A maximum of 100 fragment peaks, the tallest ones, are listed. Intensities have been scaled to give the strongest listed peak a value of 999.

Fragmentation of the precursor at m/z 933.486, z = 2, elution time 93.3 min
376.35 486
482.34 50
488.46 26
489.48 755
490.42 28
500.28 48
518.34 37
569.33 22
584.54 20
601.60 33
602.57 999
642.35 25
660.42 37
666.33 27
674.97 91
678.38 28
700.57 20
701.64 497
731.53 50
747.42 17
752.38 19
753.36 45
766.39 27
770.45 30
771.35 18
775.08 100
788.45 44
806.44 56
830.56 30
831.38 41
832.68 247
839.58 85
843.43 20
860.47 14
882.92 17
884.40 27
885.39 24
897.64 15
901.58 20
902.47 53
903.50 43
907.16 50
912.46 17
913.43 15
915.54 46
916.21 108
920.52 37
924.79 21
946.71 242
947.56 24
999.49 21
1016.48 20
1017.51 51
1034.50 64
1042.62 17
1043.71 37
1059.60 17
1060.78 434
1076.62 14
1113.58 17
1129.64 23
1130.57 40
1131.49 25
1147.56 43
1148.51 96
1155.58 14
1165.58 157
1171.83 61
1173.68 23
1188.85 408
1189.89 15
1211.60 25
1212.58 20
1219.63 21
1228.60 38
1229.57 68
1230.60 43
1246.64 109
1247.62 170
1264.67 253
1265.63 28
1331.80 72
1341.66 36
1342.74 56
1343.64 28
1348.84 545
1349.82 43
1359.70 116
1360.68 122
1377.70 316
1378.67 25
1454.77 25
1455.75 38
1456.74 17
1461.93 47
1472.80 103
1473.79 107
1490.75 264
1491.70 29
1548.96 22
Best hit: TSESLC(cam)QNNMVILK(tmt) (prob. 0.99)
Mods: carbamidomethylation on C6 and a TMT 6/10/11-plex tag on K14 | Chemical formula: C75[13C]4H137N20[15N]O26S2 | Theoretical neutral mass: 1864.9590 Da | Explained intensity: 83% | Protein: Exportin-1 (XPO1, O14980) | Location: 159-172 | Species: Homo sapiens | Neutral mass: 1864.957 Da | Order taken from the database: T1-S2
Ions assigned: 376.35 y1+ | 489.48 y2+ | 500.28 b5-H2O+ | 518.34 b5+ | 584.54 y3-H2O+ | 602.57 y3+ | 660.42 b6-H2O+ | 674.97 y9++ | 678.38 b6+ | 701.64 y4+ | 731.53 y10++ | 775.08 y11++ | 788.45 b7-H2O+ | 806.44 b7+ | 832.68 y5+ | 839.58 y12++ | 902.47 b8-H2O+ | 920.52 b8+ | 946.71 y6+ | 947.56 y6+ 13C | 1016.48 b9-H2O+ | 1017.51 b9-NH3+ | 1034.50 b9+ | 1043.71 y7-NH3+ | 1060.78 y7+ | 1147.56 b10-H2O+ | 1148.51 b10-NH3+ | 1165.58 b10+ | 1171.83 y8-NH3+ | 1188.85 y8+ | 1189.89 y8+ 13C | 1246.64 b11-H2O+ | 1247.62 b11-NH3+ | 1264.67 b11+ | 1265.63 b11+ 13C | 1331.80 y9-NH3+ | 1348.84 y9+ | 1359.70 b12-H2O+ | 1360.68 b12-NH3+ | 1377.70 b12+ | 1378.67 b12+ 13C | 1461.93 y10+ | 1472.80 b13-H2O+ | 1473.79 b13-NH3+ | 1490.75 b13+ | 1491.70 b13+ 13C | 1548.96 y11+

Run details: Species: Homo sapiens. Protein digestion was performed with trypsin. The spectra come from Orbitrap Fusion Lumos, and fragmentation was by CID. Fragment masses are of low resolution, good to about 0.5 m/z.